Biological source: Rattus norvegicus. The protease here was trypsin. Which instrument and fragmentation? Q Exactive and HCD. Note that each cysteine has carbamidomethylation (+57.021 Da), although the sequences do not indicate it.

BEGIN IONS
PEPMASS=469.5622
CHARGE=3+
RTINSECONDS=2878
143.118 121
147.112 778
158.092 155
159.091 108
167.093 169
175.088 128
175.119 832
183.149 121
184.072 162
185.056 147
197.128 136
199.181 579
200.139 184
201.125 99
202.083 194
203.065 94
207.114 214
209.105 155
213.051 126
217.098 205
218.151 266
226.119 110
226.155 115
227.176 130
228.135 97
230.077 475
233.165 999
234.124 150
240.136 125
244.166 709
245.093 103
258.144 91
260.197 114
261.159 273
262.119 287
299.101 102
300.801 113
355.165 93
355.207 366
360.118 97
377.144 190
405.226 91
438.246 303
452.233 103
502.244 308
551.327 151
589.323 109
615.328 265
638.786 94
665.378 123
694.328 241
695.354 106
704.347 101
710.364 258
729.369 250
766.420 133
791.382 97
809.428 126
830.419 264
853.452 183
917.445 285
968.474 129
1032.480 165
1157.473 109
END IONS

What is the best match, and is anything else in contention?
1. IFNDSTNIM(ox)HAK - 99%

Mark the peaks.
147.112 = y1, 200.139 = y2-H2O, 201.125 = y2-NH3, 218.151 = y2, 233.165 = a2, 261.159 = b2, 355.207 = y3, 377.144 = int FND, 438.246 = y4-CH4SO, 502.244 = y4, 551.327 = y5-CH4SO, 615.328 = y5, 638.786 = y11-NH3²⁺, 729.369 = y6, 766.420 = y7-CH4SO, 830.419 = y7, 853.452 = y8-CH4SO, 917.445 = y8, 968.474 = y9-CH4SO, 1032.480 = y9

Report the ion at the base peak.
mz=233.165; ion=a2; description=the first 2 residues (IF), charge 1+, minus CO

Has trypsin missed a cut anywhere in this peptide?
Missed cleavages: none.

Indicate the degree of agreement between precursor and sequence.
Calculated m/z 469.5626 implies an error of -0.9 ppm.